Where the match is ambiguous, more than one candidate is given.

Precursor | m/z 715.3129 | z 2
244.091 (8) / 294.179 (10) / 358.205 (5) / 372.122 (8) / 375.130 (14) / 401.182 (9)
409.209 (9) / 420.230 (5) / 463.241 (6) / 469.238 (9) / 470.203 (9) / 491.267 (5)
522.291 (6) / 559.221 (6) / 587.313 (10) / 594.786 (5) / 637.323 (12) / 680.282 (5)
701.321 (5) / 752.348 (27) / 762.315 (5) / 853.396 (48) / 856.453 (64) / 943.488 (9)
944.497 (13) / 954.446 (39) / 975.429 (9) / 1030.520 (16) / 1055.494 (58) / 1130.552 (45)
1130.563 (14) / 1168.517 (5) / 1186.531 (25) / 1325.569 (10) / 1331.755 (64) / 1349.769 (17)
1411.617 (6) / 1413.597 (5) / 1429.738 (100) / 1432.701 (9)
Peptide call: NEMTTTDDLDFK
Estimated probability: 0.99
Modified residues: none
Elemental formula: C59H92N14O25S
Calculated mass: 1428.6079 Da
Precursor mass error: +2.4 ppm
Share of listed intensity explained: 36%
Cleavages seen: 9 of 11
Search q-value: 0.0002
From protein: Inactive carboxypeptidase-like protein X2 (CPXM2, Q8N436)
Order not shown by the fragments: N1-E2, F11-K12
Interpreted peaks: b2 (244.091) | y2 (294.179) | b3 (375.130) | y3 (409.209) | y4 (522.291) | b5-H2O (559.221) | y5 (637.323) | y6 (752.348) | y7 (853.396) | y8 (954.446) | y9 (1055.494) | y10-H2O (1168.517) | y10 (1186.531)

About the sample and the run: The analysed material came from Homo sapiens. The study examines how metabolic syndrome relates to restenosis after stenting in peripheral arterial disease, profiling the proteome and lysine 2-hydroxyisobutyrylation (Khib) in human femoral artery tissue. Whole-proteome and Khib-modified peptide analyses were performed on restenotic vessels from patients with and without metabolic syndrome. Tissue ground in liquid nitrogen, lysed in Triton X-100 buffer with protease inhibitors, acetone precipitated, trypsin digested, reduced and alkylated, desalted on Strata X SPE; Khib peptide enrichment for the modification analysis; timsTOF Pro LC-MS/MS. The protease here was trypsin. The instrument was timsTOF Pro. The peak lists were processed by MaxQuant, which moves fragments of known charge to their 1+ m/z.